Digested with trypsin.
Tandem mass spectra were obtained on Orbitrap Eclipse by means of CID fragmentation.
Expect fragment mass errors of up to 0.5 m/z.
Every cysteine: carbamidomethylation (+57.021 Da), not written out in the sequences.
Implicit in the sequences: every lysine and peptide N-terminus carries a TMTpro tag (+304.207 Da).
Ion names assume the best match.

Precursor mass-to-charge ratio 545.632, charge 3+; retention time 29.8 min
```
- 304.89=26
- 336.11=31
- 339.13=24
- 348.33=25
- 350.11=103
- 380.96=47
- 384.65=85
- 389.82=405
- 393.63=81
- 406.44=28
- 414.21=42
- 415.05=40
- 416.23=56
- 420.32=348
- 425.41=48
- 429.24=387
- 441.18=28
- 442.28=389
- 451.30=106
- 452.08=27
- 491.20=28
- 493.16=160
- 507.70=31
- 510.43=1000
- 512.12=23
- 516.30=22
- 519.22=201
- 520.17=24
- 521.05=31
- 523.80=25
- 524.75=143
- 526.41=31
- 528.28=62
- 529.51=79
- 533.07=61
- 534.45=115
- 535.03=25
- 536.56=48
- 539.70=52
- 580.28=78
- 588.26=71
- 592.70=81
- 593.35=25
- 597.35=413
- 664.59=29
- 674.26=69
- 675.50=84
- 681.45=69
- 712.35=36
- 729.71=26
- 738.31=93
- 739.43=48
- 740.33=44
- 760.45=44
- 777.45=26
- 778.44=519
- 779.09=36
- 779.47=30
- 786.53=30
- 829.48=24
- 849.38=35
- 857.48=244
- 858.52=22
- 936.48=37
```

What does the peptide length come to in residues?
The peptide is 9 residues long.

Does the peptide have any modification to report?
No modifications to list.

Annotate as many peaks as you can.
y1 451.30; y2 580.28; y3 681.45; y4 778.44; y4^2 389.82; y8^2 597.35; b1 442.28; b3^2 350.11; b4^2 393.63; b5 857.48; b5^2 429.24; b7^2 528.28; b8^2 592.70; b4-H2O^2 384.65; b5-H2O^2 420.32; b7-H2O^2 519.22; b5 13C 858.52

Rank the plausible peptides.
HPCSAPTEK
Confidence: secure, 99%

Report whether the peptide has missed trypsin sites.
Count: 0.